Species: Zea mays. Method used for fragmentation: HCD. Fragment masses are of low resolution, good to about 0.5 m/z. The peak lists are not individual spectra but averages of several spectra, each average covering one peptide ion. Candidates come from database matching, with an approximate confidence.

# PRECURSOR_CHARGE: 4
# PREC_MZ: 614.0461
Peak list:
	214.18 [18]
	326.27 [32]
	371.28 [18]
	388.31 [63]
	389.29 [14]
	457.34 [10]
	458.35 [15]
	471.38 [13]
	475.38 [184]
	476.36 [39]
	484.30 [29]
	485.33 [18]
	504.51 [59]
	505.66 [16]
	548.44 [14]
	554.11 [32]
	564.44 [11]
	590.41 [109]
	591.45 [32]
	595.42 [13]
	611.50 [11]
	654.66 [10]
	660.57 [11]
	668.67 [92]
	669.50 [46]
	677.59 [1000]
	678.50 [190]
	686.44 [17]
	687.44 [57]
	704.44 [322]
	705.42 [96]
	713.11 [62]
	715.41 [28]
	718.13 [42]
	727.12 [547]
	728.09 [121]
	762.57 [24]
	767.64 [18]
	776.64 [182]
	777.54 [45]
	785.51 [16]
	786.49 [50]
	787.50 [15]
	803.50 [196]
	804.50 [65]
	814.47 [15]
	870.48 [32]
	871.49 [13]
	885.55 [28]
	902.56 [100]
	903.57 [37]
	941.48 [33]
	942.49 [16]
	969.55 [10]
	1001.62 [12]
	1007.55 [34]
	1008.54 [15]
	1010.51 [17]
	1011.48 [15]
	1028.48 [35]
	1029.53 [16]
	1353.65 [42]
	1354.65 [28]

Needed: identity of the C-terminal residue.
Arginine (R)

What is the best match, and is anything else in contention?
C[Carbamidomethyl]WHGREDSPIDVVVVNDSGGVR (near certain, 99%)

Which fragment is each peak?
{"y4": 388.31, "y4+i": 389.29, "y5": 475.38, "y5+i": 476.36, "b3": 484.30, "y6": 590.41, "y6+i": 591.45, "b11-18(2+) or b11-17(2+)": 668.67, "b11(2+)": 677.59, "y7-17": 687.44, "y7": 704.44, "y7+i": 705.42, "b12-18(2+)": 718.13, "b12(2+)": 727.12, "b13(2+)": 776.64, "y8-17": 786.49, "y8-17+i": 787.50, "y8": 803.50, "y8+i": 804.50, "y9-17": 885.55, "y9": 902.56, "y9+i": 903.57, "b7": 941.48, "b7+i": 942.49, "b8": 1028.48, "b8+i": 1029.53, "b11": 1353.65, "b11+i": 1354.65}

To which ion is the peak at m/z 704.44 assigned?
m/z 704.44 is y7: the last 7 residues (NDSGGVR), charge 1+.

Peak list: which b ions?
b3, b7, b8, b11, b12 and b13.